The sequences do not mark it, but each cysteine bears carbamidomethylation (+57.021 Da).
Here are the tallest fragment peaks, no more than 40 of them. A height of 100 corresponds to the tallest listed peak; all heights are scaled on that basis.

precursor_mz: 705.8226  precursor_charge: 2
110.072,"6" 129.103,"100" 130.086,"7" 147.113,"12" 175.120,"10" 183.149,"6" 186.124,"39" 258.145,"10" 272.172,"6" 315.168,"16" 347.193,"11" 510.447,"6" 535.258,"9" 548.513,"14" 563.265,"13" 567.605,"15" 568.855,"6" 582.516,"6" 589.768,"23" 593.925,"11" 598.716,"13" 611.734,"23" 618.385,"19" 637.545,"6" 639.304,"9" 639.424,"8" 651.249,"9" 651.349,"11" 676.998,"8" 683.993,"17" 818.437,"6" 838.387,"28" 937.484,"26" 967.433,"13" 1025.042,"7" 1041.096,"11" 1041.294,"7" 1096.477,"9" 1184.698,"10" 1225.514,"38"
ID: GKEEEGAFSEAEK
ID confidence: 99%
Other possibilities: -
Mods: none
Precursor error: -0.3 ppm
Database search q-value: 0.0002
Protein: WD repeat-containing protein 19 (Tb11.03.0880, Q387M5)
Location: 910-922
Neutral mass: 1409.631 Da
Order not fixed by the main ion series: G1-K2, G6-F8, S9-E10, A11-E12
Fragment annotation:
ion	m/z
y1	147.113
y3	347.193
y5	563.265
y8	838.387
y9	967.433
y10	1096.477
y11	1225.514
b2	186.124
b3	315.168
y1-H2O	129.103
y1-NH3	130.086
y2-H2O	258.145

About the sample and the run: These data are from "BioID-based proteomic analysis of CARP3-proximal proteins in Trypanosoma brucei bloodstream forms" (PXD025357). Organism: Trypanosoma brucei. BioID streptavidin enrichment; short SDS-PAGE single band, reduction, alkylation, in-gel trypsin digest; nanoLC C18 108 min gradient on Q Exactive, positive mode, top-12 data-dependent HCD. Sample conditions: material: cells; time: bloodstream form. Cleavage enzyme: trypsin. The peptides were measured on Q Exactive. Processing: isotope clusters collapsed and converted to charge 1; other peaks left as measured.